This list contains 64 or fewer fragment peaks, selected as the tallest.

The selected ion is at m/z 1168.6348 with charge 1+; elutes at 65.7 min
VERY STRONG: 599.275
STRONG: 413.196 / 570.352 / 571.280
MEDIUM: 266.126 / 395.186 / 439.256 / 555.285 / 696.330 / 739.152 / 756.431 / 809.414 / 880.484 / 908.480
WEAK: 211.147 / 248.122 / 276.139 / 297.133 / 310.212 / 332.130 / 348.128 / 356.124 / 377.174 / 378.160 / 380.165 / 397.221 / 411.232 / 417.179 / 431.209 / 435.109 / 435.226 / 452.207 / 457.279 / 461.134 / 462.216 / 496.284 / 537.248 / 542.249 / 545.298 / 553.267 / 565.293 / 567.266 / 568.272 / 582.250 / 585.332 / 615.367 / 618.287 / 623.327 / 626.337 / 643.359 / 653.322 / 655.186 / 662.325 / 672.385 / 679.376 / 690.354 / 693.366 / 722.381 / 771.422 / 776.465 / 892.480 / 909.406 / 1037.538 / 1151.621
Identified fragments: 599.275 b4, 571.280 a4, 570.352 y5, 413.196 b3, 756.431 y6, 439.256 PLVE internal, 809.414 b6, 880.484 a7, 908.480 b7, 266.126 b2, 696.330 b5, 462.216 QFW internal, 431.209 FWP internal, 1037.538 b8, 310.212 PLV internal, 582.250 b4-NH3, 211.147 PL internal, 276.139 QF internal, 397.221 WPL internal
Proposed peptide: HQFWPLVEI, almost certain, 99%
Modified residues: none; Neutral mass: 1167.628 Da

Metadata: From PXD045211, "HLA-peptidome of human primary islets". The sample comes from Homo sapiens. The sample: material: pancreatic islets; clinical group: non-diabetic donor; treatment: none (untreated); extract: HLA class I-bound peptides (W6/32 immunoprecipitation). Digestion enzyme: none used. MS instrument: timsTOF SCP.